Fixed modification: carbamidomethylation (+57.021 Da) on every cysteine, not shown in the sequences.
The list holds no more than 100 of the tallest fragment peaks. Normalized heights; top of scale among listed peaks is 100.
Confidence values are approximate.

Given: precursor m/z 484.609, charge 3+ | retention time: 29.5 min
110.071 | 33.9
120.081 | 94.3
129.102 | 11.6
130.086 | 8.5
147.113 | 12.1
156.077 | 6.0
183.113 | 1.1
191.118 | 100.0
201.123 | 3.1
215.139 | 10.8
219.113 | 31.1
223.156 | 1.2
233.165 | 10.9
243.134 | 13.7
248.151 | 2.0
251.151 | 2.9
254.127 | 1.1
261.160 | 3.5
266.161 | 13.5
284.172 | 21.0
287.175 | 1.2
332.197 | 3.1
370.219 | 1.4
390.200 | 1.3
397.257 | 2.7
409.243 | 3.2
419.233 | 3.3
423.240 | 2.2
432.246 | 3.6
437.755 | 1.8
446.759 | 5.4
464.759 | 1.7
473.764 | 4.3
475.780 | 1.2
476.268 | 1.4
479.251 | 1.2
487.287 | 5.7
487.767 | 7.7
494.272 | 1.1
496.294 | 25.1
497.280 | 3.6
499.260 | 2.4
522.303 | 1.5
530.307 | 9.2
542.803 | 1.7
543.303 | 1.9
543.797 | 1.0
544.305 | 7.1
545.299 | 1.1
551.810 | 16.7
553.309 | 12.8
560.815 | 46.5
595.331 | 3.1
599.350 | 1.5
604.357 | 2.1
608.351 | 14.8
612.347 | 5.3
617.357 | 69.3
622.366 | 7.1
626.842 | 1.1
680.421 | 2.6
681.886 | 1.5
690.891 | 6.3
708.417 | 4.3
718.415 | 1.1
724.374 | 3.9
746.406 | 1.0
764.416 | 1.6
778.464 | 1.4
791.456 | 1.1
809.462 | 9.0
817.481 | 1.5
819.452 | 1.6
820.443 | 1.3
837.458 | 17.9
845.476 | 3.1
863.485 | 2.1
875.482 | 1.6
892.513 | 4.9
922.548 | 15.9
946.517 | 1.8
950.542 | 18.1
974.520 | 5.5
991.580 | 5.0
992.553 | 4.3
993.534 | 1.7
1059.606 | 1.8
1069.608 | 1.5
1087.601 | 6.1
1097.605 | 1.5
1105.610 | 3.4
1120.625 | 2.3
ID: AFLEVNRPQIHK [0.99]
Mods: none; Monoisotopic mass: 1450.8045 Da; Intensity explained: 73%; Cleavages seen: 10 of 11; Observed mass: 1450.805 Da; Order not shown by the fragments: P8-Q9
Matched peaks: y(1) 147.11, y(2) 284.17, y(3) 397.26, y(5) 622.37, y(6) 778.46, y(7) 892.51, y(7)(2+) 446.76, y(8) 991.58, y(8)(2+) 496.29, y(9) 1120.63, y(9)(2+) 560.82, y(10)(2+) 617.36, y(11)(2+) 690.89, b(2) 219.11, b(3) 332.20, y(1)-H2O 129.10, y(1)-NH3 130.09, y(2)-H2O 266.16, y(7)-NH3 875.48, y(9)-H2O(2+) 551.81, y(10)-H2O(2+) 608.35, y(11)-H2O(2+) 681.89, a(2) 191.12, int. LE-CO 215.14, int. IH-CO 223.16, int. FL-CO 233.17, int. LE 243.13, int. IH 251.15, int. FL 261.16, int. VNR 370.22, int. FLE 390.20, int. EVNR 499.26, imm H 110.07, imm F 120.08

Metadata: Recorded for this sample: run type: standard. The peptide ions were fragmented by HCD. These are synthetic peptides, not a digest.